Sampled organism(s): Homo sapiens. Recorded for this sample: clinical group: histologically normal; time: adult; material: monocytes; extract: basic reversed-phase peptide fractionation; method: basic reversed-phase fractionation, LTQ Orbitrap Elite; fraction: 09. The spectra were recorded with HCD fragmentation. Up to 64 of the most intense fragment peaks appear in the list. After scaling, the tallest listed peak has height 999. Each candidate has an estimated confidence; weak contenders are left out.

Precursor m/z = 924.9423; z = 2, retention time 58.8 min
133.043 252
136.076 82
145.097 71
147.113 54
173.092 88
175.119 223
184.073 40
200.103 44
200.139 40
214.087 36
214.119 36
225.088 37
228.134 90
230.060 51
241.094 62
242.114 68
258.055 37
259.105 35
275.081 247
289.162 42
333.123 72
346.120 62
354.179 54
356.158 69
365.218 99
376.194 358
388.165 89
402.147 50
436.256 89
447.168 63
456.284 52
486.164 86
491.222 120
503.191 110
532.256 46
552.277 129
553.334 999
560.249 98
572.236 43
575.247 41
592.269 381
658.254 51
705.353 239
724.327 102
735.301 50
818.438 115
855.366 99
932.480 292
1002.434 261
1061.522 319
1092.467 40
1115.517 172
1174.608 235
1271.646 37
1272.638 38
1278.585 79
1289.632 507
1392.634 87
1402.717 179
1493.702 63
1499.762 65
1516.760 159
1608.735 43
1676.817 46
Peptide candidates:
1) TAC[+57.0215]NLDLENLITDSNR, 0.99
Modifications: carbamidomethylation on C3; Molecular formula: C74H125N23O30S; Monoisotopic mass: 1847.8683 Da; Error: +0.9 ppm; Cleavages seen: 14 of 15; Stretches of unproven order: T1-A2
Interpreted peaks:
y1 175.119
y2 289.162
y3 376.194
y4 491.222
y5 592.269
y6 705.353
y7 818.438
y8 932.480
y9 1061.522
y10 1174.608
y11 1289.632
y12 1402.717
y13 1516.760
b2 173.092
b3 333.123
b4 447.168
b5 560.249
y5-NH3 575.247
b6-NH3 658.254
a2 145.097
a5 532.256
internal-NL-CO 200.139
internal-NL 228.134
internal-C[+57.0215]N 275.081
internal-AC[+57.0215]N 346.120
internal-C[+57.0215]NL 388.165
internal-C[+57.0215]NLD 503.191
imm C(cam) 133.043